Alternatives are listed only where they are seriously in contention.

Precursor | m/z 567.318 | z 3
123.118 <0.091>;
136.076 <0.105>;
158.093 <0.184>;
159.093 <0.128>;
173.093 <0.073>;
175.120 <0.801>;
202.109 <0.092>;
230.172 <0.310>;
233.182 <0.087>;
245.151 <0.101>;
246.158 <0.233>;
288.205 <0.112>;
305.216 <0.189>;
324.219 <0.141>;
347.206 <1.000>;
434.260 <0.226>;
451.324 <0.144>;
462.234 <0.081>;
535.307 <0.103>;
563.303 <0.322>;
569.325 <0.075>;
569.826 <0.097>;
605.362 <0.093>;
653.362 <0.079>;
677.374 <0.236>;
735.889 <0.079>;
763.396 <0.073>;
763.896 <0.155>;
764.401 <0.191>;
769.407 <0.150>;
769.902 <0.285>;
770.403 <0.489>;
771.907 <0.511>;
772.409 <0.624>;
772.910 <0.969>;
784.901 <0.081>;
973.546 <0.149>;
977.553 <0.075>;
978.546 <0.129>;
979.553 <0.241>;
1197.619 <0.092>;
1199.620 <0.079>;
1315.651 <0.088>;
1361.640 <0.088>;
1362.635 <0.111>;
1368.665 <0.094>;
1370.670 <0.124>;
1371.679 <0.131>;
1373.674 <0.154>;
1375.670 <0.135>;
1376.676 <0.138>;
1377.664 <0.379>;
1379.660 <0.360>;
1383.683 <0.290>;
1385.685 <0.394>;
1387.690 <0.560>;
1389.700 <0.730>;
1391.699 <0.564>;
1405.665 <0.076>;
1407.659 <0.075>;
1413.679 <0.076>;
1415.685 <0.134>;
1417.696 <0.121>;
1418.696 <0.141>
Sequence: [TMTpro]-EEWGK[TMTpro]DTAR, 99%
PTMs: a TMTpro tag on the N-terminus and a TMTpro tag on K5 | Elemental formula: C62[13C]14H120N16[15N]4O23 | Neutral mass: 1698.932 Da | Order not fixed by the main ion series: W3-K5
Annotation:
123.118 <0.091> n/a;
136.076 <0.105> n/a;
158.093 <0.184> y1-NH3;
159.093 <0.128> Imm-W;
173.093 <0.073> n/a;
175.120 <0.801> y1;
202.109 <0.092> n/a;
230.172 <0.310> n/a;
233.182 <0.087> n/a;
245.151 <0.101> n/a;
246.158 <0.233> y2;
288.205 <0.112> n/a;
305.216 <0.189> cleaved tag;
324.219 <0.141> n/a;
347.206 <1.000> y3;
434.260 <0.226> b1;
451.324 <0.144> n/a;
462.234 <0.081> y4;
535.307 <0.103> a2;
563.303 <0.322> b2;
569.325 <0.075> y7 2+;
569.826 <0.097> y7 2+ M+1;
605.362 <0.093> internal GK[TMTpro]D;
653.362 <0.079> n/a;
677.374 <0.236> b6 2+;
735.889 <0.079> n/a;
763.396 <0.073> n/a;
763.896 <0.155> n/a;
764.401 <0.191> n/a;
769.407 <0.150> n/a;
769.902 <0.285> n/a;
770.403 <0.489> n/a;
771.907 <0.511> n/a;
772.409 <0.624> n/a;
772.910 <0.969> n/a;
784.901 <0.081> n/a;
973.546 <0.149> n/a;
977.553 <0.075> n/a;
978.546 <0.129> n/a;
979.553 <0.241> n/a;
1197.619 <0.092> n/a;
1199.620 <0.079> n/a;
1315.651 <0.088> n/a;
1361.640 <0.088> n/a;
1362.635 <0.111> n/a;
1368.665 <0.094> n/a;
1370.670 <0.124> n/a;
1371.679 <0.131> n/a;
1373.674 <0.154> n/a;
1375.670 <0.135> n/a;
1376.676 <0.138> n/a;
1377.664 <0.379> n/a;
1379.660 <0.360> n/a;
1383.683 <0.290> n/a;
1385.685 <0.394> n/a;
1387.690 <0.560> n/a;
1389.700 <0.730> n/a;
1391.699 <0.564> n/a;
1405.665 <0.076> n/a;
1407.659 <0.075> n/a;
1413.679 <0.076> n/a;
1415.685 <0.134> n/a;
1417.696 <0.121> n/a;
1418.696 <0.141> n/a

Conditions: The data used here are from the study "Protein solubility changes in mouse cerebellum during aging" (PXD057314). Biological source: Mus musculus. The study examines how protein solubility in mouse cerebellum changes with age, profiling soluble and insoluble (insolubilome) tissue fractions. Samples were pooled in one 18-plex TMT set, and each run is one basic pH reverse phase fraction of that pooled mix. Sample details: run type: fraction series; material: cerebellum; fraction: 64. The digest was prepared with trypsin. Instrument: Orbitrap Exploris 480, HCD.